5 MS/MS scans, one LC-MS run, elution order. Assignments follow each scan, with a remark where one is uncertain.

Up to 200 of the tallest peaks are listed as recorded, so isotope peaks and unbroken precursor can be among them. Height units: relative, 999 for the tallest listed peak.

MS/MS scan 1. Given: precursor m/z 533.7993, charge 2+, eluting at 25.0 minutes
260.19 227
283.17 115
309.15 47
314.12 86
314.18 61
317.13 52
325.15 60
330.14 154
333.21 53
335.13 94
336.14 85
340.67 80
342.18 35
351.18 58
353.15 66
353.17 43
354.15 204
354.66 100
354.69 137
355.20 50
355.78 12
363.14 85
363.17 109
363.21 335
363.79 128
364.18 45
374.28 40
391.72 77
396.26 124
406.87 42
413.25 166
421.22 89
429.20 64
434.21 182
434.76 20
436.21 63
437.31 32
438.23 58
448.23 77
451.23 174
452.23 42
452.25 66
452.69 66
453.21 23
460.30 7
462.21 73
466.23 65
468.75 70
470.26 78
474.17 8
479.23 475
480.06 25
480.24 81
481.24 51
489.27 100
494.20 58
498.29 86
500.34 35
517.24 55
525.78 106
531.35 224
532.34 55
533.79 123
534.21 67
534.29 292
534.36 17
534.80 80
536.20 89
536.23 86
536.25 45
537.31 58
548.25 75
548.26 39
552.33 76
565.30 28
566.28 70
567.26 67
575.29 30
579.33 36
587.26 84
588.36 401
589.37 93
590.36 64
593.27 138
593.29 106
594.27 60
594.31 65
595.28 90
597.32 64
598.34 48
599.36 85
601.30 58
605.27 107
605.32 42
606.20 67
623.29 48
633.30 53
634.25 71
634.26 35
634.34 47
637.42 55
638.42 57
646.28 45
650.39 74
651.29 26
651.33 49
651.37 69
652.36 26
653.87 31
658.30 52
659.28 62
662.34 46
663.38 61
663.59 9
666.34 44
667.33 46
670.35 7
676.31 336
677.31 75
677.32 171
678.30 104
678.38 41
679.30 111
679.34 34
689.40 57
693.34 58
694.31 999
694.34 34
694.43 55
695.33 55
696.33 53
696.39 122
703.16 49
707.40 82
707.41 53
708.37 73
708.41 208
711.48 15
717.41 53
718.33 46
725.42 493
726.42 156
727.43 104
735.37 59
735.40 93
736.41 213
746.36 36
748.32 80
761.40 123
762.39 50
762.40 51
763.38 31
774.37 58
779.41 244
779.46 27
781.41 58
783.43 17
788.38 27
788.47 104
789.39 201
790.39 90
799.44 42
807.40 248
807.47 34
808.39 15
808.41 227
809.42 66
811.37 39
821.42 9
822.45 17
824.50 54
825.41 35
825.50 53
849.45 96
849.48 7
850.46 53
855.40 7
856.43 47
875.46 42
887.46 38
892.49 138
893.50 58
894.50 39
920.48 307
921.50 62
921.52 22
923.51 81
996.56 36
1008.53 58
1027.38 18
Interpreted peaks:
y2	260.19
y5	531.35
y6	588.36
y7	725.42
y7++	363.21
y8	824.50
y10++	498.29
b4	342.18
b5	479.23
b6	536.25
b7	593.29
b8	694.31
b9	807.40
b10	920.48
y7-H2O	707.41
y7-NH3	708.41
y8-NH3	807.47
y9-NH3	921.50
y10-H2O++	489.27
b4-NH3	325.15
b5-NH3	462.21
b8-H2O	676.31
b9-H2O	789.39
b10-NH3++	452.25
a4	314.18
a5	451.23
a9	779.41
a10	892.49
int. NVH	351.18
int. HGGT	353.15
y6 iso1	589.37
b8-H2O iso1	677.31
y7 iso1	726.42
y7 iso2	727.43
b9-H2O iso1	790.39
b9 iso1	808.41
b9 iso2	809.42
y8 iso1	825.50
Proposed peptide: AGNVHGGTILK
Estimated confidence: 99%
Could also be: nothing close
Elemental formula: C46H79N15O14
Bond coverage: 9 of 10

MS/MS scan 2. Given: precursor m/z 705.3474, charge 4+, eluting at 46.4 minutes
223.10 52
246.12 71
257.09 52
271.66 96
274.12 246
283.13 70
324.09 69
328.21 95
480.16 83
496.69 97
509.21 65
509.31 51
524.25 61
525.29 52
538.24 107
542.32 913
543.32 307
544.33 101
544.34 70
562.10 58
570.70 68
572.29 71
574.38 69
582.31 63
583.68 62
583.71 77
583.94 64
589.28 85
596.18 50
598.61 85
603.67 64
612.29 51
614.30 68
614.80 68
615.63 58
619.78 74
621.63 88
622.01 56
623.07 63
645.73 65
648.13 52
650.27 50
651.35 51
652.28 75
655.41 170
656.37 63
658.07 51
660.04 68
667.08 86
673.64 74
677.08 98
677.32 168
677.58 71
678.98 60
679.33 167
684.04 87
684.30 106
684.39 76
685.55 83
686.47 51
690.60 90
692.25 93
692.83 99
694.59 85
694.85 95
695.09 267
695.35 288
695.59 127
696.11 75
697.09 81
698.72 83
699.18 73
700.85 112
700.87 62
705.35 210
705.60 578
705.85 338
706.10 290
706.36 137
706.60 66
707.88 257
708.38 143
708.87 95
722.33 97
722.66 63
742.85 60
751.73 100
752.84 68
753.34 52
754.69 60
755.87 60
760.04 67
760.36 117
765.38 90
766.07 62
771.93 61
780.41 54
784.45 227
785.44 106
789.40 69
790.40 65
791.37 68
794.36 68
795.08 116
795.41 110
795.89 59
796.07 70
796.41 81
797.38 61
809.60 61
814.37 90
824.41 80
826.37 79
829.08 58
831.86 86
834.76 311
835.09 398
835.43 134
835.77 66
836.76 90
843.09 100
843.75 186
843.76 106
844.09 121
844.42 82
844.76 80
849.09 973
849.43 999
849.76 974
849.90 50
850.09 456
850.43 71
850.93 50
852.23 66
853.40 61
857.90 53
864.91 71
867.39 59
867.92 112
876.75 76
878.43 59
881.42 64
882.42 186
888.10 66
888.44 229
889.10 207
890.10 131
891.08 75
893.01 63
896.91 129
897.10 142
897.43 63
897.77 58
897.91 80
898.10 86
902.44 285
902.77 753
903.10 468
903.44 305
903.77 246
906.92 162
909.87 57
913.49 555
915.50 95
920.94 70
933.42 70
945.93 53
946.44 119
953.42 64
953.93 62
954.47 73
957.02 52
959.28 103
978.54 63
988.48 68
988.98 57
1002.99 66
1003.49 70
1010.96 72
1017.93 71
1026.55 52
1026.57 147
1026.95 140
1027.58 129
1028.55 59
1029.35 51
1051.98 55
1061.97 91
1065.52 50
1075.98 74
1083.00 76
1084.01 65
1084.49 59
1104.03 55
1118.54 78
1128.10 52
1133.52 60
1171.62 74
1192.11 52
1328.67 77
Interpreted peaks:
y5	542.32
y5++	271.66
y6	655.41
y6++	328.21
y7	784.45
y8	913.49
y9	1026.57
y12++	707.88
y16++	978.54
y21+++	849.09
y22+++	902.44
y22++++	677.08
b2	274.12
b8++	496.69
b14++	896.91
b16+++	678.98
y10-H2O	1171.62
b12-NH3++	742.85
a2	246.12
precursor-H2O++++	700.85
precursor++++	705.35
y5 iso1	543.32
y5 iso2	544.33
precursor++++ iso1	705.60
precursor++++ iso2	705.85
precursor++++ iso3	706.10
y12++ iso1	708.38
y21+++ iso1	849.43
y21+++ iso2	849.76
y21+++ iso3	850.09
y22+++ iso1	902.77
y22+++ iso2	903.10
y22+++ iso3	903.44
y9 iso1	1027.58
Proposed peptide: LC(cam)YSSDHEK(carb)LKPQYLEELPGQLK
Estimated confidence: 30%
Could also be: LC(cam)YSSDHEKLK(carb)PQYLEELPGQLK (10%)

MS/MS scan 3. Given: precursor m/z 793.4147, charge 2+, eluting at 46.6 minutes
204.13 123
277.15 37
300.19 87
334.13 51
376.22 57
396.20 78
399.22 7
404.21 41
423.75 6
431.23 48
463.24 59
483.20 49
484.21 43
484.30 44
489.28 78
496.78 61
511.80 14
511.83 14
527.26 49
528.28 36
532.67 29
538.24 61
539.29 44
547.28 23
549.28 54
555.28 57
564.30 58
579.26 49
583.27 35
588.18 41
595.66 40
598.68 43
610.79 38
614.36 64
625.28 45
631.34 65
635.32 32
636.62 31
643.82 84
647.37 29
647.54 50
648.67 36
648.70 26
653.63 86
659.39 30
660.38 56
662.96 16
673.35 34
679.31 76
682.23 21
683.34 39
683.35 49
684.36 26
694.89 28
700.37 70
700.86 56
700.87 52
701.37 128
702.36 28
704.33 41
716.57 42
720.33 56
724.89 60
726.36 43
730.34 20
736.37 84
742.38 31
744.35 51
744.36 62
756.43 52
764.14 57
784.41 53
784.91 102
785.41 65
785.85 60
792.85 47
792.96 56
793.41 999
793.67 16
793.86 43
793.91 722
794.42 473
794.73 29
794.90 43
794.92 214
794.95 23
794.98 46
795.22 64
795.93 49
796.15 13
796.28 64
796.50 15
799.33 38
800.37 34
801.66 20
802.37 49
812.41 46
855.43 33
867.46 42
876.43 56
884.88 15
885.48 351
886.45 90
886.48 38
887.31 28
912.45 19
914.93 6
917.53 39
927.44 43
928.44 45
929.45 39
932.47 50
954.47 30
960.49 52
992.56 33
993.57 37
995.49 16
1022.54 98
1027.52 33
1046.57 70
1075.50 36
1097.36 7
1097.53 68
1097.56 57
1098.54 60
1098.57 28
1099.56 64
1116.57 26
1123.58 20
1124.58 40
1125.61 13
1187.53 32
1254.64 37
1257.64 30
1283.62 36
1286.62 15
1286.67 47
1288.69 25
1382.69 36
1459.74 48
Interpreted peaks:
y4	489.28
y6	659.39
y8	885.48
y9	1022.54
y10	1123.58
y11	1286.67
y11++	643.82
y12++	700.37
b3	300.19
b5	564.30
b6	701.37
b8	927.44
b10	1097.56
b10++	549.28
b11	1283.62
b12	1382.69
y8-H2O	867.46
y11-NH3++	635.32
b6-H2O	683.35
precursor-H2O++	784.41
precursor-NH3++	784.91
precursor++	793.41
b6-H2O iso1	684.36
y12++ iso1	700.87
precursor-NH3++ iso1	785.41
precursor++ iso1	793.91
precursor++ iso2	794.42
precursor++ iso3	794.92
y8 iso1	886.48
b8 iso1	928.44
b8 iso2	929.45
Proposed peptide: SVIYTHPEVAWVGK
Estimated confidence: 99%
Could also be: nothing close
Elemental formula: C75H112N18O20
Bond coverage: 9 of 13

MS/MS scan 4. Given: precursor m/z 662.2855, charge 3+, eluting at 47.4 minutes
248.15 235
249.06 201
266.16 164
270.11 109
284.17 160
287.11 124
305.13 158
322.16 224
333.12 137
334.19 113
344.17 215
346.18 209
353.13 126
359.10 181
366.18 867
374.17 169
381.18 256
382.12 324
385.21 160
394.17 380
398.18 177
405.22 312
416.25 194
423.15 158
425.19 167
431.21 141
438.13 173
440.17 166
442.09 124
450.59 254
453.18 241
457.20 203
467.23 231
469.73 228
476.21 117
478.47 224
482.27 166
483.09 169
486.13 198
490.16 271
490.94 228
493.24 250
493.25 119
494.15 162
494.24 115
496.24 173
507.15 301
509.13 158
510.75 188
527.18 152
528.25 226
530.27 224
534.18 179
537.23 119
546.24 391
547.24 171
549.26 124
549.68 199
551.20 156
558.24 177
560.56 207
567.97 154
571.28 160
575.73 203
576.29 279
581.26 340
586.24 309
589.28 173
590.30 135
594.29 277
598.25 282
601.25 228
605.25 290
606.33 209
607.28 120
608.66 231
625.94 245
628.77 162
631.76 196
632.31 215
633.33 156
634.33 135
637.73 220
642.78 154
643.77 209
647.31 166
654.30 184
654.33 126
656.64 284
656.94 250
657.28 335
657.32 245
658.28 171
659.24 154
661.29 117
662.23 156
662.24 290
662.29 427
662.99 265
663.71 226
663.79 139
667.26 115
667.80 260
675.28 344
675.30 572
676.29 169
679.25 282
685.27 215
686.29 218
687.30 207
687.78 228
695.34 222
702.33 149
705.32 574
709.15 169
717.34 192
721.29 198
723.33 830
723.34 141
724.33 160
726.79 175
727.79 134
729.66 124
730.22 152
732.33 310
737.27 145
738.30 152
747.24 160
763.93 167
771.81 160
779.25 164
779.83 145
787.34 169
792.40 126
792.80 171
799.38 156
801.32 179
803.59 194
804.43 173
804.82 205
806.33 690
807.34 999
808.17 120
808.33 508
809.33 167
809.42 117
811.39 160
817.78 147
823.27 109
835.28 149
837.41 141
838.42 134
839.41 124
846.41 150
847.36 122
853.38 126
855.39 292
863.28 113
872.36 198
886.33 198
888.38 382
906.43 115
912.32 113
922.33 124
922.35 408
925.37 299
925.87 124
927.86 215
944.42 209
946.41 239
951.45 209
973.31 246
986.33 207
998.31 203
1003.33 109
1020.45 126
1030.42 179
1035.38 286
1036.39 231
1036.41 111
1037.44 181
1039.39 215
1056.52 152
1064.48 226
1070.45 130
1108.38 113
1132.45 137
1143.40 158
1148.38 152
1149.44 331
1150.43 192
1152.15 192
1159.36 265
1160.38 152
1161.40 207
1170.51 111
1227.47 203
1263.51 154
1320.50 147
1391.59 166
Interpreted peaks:
y2	284.17
y4	546.24
y5	675.30
y6	806.33
y8	1035.38
y9	1149.44
y10++	631.76
y13++	787.34
b5	594.29
b6	723.33
b9	1064.48
y3-NH3	398.18
y5-H2O	657.28
y11-NH3++	687.78
b3-H2O	394.17
b4-H2O	493.24
b5-H2O	576.29
b6-H2O	705.32
a6	695.34
precursor+++	662.29
int. NDME	490.16
int. DMEM	507.15
b4-H2O iso1	494.24
y4 iso1	547.24
y5-H2O iso1	658.28
y5 iso1	676.29
b6 iso1	724.33
y8 iso1	1036.39
y9 iso1	1150.43
Proposed peptide: FTYVT(-h2o)ELNNDMEMMHK
Estimated confidence: 35%
Could also be: FTYVTE(-h2o)LNNDMEMMHK (30%); FT(-h2o)YVTELNNDMEMMHK (25%)

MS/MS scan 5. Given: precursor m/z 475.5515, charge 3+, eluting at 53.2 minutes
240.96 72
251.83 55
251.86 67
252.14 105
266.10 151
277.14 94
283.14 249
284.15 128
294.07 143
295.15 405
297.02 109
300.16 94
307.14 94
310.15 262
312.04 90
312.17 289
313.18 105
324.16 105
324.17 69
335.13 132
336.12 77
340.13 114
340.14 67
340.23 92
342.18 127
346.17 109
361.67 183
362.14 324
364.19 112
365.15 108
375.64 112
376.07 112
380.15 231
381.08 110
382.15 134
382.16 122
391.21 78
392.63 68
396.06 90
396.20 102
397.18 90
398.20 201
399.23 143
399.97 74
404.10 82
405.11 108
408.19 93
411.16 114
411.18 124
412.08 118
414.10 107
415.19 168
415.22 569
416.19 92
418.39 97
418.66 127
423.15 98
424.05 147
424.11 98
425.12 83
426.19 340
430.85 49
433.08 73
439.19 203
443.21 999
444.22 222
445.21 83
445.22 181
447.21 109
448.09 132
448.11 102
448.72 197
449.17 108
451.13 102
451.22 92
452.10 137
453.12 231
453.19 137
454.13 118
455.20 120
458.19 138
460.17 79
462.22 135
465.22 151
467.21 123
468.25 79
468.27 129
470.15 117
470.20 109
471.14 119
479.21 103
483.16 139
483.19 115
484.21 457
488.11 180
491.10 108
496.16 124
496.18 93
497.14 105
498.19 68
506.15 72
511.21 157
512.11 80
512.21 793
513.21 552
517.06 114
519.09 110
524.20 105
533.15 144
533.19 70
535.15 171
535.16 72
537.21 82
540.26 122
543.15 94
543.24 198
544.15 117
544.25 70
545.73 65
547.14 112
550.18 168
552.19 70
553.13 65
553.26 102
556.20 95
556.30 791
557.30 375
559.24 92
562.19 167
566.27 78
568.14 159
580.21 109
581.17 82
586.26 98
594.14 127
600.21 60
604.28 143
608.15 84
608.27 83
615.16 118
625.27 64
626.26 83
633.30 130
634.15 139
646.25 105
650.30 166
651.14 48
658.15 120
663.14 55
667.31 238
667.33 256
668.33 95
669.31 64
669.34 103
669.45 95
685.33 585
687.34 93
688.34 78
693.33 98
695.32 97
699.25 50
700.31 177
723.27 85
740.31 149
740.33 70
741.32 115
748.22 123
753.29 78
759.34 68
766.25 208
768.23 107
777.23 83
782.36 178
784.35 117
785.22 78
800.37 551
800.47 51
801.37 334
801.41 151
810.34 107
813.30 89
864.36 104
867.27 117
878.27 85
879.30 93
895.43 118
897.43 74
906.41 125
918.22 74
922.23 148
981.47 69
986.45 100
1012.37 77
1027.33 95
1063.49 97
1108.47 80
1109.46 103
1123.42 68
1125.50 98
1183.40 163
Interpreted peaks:
y2	312.17
y3	443.21
y4	556.30
y5	685.33
y6	800.37
y9	1125.50
b3	397.18
b4	512.21
b6	740.33
y2-NH3	295.15
y3-NH3	426.19
y5-H2O	667.33
y6-H2O	782.36
y7-H2O	895.43
y7-NH3++	448.72
y9-NH3	1108.47
b3-NH3	380.15
b5-NH3	608.27
a4	484.21
y3 iso1	444.22
y5-H2O iso1	668.33
y6 iso1	801.37
Proposed peptide: WLN(-nh3)DLDELMHR
Estimated confidence: 65%
Could also be: nothing close

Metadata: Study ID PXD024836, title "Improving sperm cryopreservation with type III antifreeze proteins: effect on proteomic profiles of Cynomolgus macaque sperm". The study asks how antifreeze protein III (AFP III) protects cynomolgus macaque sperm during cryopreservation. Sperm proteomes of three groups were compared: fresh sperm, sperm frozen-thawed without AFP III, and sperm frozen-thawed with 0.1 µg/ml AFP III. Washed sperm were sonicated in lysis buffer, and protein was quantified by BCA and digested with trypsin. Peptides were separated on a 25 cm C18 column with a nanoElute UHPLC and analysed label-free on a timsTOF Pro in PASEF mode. Sample details: organism: Macaca fascicularis; material: sperm. Protease used: trypsin. Instrument: timsTOF Pro.